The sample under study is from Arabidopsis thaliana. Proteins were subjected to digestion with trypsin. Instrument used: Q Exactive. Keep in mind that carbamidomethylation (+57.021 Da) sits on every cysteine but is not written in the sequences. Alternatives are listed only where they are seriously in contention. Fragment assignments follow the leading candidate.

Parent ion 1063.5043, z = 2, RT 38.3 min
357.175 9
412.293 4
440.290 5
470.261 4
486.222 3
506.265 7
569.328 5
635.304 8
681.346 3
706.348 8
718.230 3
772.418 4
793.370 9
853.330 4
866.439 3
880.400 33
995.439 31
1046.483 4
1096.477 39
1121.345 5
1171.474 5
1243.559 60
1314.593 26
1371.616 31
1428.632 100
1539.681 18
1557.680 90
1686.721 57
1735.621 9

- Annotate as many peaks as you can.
  y4 = 506.27, y5 +E = 635.30, y6 +A = 706.35, y7 +S = 793.37, y8 +S = 880.40, y9 +N[Deamidated] = 995.44, y10 +T = 1096.48, y11 +F = 1243.56, y12 +A = 1314.59, y13 +G = 1371.62, y14 +G = 1428.63, y15 +E = 1557.68, y16 +E = 1686.72, b4 = 440.29, b5 +E = 569.33, y15-H2O = 1539.68, b6-NH3 = 681.35, b9-NH3 = 866.44, a4 = 412.29, int(NLE) = 357.18, int(LNLE) = 470.26, int(NLEE) = 486.22

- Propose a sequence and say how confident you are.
  VLNLEEGGAFTN[Deamidated]SSAEDMLK
Reliability: near certain

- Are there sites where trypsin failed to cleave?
  No, none.

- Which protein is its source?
  Peroxiredoxin-2E, chloroplastic (PRXIIE, Q949U7), residues 213 to 232.

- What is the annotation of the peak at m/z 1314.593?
  The ion observed at m/z 1314.593 is y12. It represents the last 12 residues (AFTNSSAEDMLK), charge 1+.

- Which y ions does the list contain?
  y4, y5, y6, y7, y8, y9, y10, y11, y12, y13, y14, y15 and y16.